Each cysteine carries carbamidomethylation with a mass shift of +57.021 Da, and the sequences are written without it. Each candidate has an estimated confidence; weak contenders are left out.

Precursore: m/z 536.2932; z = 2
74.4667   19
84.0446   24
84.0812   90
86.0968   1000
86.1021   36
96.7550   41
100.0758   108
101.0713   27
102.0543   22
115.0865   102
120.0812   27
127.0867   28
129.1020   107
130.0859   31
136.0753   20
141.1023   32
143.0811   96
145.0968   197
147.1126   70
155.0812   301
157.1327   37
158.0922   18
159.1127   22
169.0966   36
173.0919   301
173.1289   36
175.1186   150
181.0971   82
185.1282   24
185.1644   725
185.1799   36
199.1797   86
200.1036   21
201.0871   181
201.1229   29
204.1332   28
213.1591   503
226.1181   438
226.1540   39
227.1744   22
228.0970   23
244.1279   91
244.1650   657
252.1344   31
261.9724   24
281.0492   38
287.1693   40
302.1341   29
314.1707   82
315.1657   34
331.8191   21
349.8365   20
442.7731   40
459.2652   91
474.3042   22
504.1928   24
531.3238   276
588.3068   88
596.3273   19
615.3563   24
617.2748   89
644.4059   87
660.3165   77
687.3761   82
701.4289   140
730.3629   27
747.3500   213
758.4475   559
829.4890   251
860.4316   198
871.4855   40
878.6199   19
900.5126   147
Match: AEIAVEGLNR
Reliability: 0.99
Theoretical neutral mass: 1070.5720 Da | Error: -0.2 ppm | Neutral mass: 1070.572 Da
Fragment ions: y1 +R (175.1186), y4 +GLN (459.2652), y5 +E (588.3068), y6 +V (687.3761), y8 +IA (871.4855), b2 +AE (201.0871), b3 +I (314.1707), y1-NH3 (158.0922), a2 (173.0919), imm(E-H2O) (84.0446), imm(L/I) (86.0968), imm(E) (102.0543)
Probable co-eluting peptide: ATAAGGLGSIVR (2+, m/z 536.81): b3 (244.1279), b4 (315.1657), y4 (474.3042), y5 (531.3238), y6 (644.4059), y7 (701.4289), y8 (758.4475), y9 (829.4890)

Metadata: Source species: Trichoplax sp. H2. Sample conditions: material: whole animals. The protease used was trypsin. Peptides were fragmented with HCD and the spectra were recorded on Q Exactive.